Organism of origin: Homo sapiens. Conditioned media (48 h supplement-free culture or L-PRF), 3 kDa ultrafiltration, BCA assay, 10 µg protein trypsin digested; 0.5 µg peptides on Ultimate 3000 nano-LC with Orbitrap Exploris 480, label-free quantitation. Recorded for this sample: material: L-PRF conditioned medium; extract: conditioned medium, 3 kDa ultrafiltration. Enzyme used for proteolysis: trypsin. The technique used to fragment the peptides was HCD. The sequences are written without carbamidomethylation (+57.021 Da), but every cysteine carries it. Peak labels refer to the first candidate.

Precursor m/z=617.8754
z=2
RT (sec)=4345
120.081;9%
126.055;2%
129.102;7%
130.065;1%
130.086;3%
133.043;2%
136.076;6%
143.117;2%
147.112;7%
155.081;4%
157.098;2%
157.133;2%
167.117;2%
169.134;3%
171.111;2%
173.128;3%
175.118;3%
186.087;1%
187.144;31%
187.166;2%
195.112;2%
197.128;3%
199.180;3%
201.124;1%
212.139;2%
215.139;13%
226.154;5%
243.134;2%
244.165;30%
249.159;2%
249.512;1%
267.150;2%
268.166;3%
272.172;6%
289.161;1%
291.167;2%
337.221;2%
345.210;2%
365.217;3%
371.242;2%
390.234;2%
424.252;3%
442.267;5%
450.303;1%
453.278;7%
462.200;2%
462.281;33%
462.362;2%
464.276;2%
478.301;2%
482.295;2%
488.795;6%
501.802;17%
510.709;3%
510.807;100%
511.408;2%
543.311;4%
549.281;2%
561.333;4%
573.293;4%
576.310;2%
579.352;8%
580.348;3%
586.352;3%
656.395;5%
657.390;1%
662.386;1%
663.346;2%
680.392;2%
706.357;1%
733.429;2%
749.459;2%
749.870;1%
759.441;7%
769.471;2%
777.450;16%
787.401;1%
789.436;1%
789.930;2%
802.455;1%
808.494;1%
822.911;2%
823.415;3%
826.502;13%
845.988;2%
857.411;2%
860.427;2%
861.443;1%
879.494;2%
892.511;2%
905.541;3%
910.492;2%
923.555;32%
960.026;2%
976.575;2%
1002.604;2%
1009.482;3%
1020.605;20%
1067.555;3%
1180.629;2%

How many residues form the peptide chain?
12 amino acid residues.

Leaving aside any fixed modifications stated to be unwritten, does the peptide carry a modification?
None.

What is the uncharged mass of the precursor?
1233.736 Da, found by subtracting 1.00728 from the m/z and multiplying the difference by 2.

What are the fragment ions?
147.112 = y1, 244.165 = y2, 345.210 = y3, 442.267 = y4, 543.311 = y5, 656.395 = y6, 826.502 = y8, 923.555 = y9, 462.281 = y9^2+, 1020.605 = y10, 510.807 = y10^2+, 215.139 = b2, 579.352 = b6, 129.102 = y1-H2O, 130.086 = y1-NH3, 226.154 = y2-H2O, 424.252 = y4-H2O, 808.494 = y8-H2O, 905.541 = y9-H2O, 453.278 = y9-H2O^2+, 1002.604 = y10-H2O, 501.802 = y10-H2O^2+, 197.128 = b2-H2O, 561.333 = b6-H2O, 187.144 = a2, 143.117 = int. GL-CO, 155.081 = int. PG, 167.117 = int. PP-CO, 171.111 = int. GL, 195.112 = int. PP, 268.166 = int. PGL, 365.217 = int. LPPG, 478.301 = int. PPGLL, 482.295 = int. PGLLT

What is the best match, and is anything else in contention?
TLPPGLLTPTPK
Match confidence: 99%
Not ruled out: none close

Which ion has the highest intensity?
The signal at m/z 510.807 is annotated y10^2+: the last 10 residues (PPGLLTPTPK), charge 2+.